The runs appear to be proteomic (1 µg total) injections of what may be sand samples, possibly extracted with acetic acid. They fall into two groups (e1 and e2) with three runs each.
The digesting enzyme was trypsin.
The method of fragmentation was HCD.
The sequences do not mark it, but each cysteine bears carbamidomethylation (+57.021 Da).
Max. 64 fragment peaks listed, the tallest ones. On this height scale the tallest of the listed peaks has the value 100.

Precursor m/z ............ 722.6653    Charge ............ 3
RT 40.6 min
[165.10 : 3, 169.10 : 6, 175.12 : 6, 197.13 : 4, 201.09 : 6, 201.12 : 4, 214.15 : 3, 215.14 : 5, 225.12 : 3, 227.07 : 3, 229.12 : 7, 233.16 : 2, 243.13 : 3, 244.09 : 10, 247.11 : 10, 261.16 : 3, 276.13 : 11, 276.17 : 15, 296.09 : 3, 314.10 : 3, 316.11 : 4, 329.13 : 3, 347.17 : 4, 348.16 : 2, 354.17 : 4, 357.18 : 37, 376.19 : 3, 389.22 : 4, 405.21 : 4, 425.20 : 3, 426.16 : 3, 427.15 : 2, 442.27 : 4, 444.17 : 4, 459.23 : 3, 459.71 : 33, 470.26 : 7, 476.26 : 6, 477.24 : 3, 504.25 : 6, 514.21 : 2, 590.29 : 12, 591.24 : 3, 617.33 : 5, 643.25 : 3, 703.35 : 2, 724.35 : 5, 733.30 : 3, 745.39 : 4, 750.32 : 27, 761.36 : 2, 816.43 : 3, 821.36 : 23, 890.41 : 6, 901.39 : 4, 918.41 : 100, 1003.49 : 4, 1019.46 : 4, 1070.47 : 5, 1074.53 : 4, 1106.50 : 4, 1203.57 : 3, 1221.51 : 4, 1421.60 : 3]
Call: IDQIFQAEDSTPACNAETR [99%]
Explained intensity: 79%
Cleavages seen: 16 of 18
Neutral mass: 2164.974 Da
Order not shown by the fragments: I1-D2, N15-A16
Assigned peaks:
* 169.10 = int(PA)
* 175.12 = y1
* 201.09 = int(AE)
* 201.12 = a2
* 229.12 = b2
* 233.16 = int(IF-CO)
* 244.09 = int(DQ)
* 261.16 = int(IF)
* 276.13 = int(FQ)
* 276.17 = y2
* 316.11 = int(AED)
* 329.13 = int(PAC)
* 347.17 = int(FQA)
* 357.18 = b3
* 389.22 = int(QIF)
* 405.21 = y3
* 442.27 = a4
* 444.17 = int(QAED)
* 459.71 = y8²⁺
* 470.26 = b4
* 504.25 = int(DQIF)
* 514.21 = int(PACNA)
* 590.29 = y5
* 617.33 = b5
* 643.25 = int(PACNAE)
* 733.30 = y6-NH3
* 745.39 = b6
* 750.32 = y6
* 816.43 = b7
* 821.36 = y7
* 901.39 = y8-NH3
* 918.41 = y8
* 1019.46 = y9
* 1106.50 = y10
* 1221.51 = y11
* 1421.60 = y13
Likely also present: ELEALEQEELDK (2+), giving b2 243.13, y7 890.41, y8 1003.49, y9 1074.53, y10 1203.57